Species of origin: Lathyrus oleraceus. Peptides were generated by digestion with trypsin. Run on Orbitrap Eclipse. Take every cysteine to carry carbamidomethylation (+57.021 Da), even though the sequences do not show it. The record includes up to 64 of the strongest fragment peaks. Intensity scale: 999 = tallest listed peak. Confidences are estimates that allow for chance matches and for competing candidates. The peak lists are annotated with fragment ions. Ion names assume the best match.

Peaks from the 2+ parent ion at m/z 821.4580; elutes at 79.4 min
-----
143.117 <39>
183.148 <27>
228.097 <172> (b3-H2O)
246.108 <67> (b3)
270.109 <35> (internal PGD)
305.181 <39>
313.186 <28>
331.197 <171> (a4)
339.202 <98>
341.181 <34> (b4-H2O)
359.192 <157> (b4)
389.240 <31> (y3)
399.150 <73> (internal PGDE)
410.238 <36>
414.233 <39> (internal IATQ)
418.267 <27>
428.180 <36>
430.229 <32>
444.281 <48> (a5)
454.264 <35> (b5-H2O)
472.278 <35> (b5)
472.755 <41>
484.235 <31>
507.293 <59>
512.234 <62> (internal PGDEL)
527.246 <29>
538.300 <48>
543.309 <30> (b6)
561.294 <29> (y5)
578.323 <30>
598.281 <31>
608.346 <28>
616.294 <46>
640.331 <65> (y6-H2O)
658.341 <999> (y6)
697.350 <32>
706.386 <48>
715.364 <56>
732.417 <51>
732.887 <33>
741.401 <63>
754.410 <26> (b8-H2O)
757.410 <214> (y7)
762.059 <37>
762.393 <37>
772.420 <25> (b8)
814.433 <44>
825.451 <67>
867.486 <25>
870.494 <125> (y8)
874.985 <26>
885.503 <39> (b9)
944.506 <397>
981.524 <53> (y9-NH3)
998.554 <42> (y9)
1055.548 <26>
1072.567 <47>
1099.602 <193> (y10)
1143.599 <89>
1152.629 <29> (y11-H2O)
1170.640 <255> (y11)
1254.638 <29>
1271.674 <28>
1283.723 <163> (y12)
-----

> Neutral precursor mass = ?
From (m/z − 1.00728) × 2 we get 1640.901 Da.

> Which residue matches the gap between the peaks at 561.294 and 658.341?
The step is 97.047; proline (P) has residue mass 97.053 and matches it.

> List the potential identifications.
STGIIATQLVPGDELK [confident]
Probable second peptide in the scan: TEQSAVVVPAPLQAQPDSQVLSAK, charge 3, m/z 821.77; its peaks: 305.181 (y3), 418.267 (y4), 616.294 (b6), 715.364 (b7), 814.433 (b8), 944.506 (y9), 1072.567 (y10), 1143.599 (y11)